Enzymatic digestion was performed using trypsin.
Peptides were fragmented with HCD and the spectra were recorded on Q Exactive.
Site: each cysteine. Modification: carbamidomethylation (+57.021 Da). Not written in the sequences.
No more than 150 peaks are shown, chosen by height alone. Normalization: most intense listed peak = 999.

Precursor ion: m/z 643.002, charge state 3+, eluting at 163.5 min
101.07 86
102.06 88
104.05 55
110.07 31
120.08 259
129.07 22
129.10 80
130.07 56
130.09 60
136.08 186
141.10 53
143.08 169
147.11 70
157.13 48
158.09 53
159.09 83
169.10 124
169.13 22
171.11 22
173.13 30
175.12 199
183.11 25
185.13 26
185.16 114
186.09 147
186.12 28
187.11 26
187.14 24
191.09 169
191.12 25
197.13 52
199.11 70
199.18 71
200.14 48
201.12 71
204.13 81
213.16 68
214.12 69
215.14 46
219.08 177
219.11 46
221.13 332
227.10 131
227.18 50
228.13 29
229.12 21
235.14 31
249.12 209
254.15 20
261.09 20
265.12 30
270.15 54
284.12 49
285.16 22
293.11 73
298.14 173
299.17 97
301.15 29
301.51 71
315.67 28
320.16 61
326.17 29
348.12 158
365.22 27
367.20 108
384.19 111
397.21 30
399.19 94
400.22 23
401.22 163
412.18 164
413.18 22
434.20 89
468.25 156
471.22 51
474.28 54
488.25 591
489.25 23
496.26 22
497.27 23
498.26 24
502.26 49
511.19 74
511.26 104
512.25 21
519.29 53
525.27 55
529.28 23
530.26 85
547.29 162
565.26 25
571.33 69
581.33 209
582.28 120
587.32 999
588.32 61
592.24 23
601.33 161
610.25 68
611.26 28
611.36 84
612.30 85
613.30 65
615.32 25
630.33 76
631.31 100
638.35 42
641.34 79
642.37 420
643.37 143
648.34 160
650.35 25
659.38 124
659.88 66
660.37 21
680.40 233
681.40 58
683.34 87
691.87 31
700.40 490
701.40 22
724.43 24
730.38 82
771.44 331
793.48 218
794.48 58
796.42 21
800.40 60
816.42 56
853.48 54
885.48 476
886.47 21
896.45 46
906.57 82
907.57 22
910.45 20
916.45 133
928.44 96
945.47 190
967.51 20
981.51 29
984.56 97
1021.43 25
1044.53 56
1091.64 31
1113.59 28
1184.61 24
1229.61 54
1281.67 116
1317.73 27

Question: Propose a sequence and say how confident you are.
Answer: SMEYVPEGQILVITYGK
Est. probability: 0.99

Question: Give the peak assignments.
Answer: 101.07 Imm-Q; 102.06 Imm-E; 104.05 Imm-M; 129.10 y1-H2O; 130.09 y1-NH3; 136.08 Imm-Y; 147.11 y1; 186.12 y2-H2O; 187.11 y2-NH3; 191.09 a2; 204.13 y2; 219.08 b2; 284.12 internal PEG; 299.17 internal GQI; 326.17 internal VPE; 348.12 b3; 367.20 y3; 412.18 internal PEGQ; 413.18 internal PEGQ isotope; 468.25 y4; 511.19 b4; 525.27 internal PEGQI; 581.33 y5; 592.24 b5-H2O; 610.25 b5; 611.26 b5 isotope; 638.35 internal PEGQIL; 659.38 y12 2+; 659.88 y12 2+ isotope; 660.37 y12 2+ 2nd isotope; 680.40 y6; 681.40 y6 isotope; 700.40 y13-NH3 2+; 793.48 y7; 794.48 y7 isotope; 906.57 y8; 907.57 y8 isotope; 1021.43 b9; 1091.64 y10; 1317.73 y12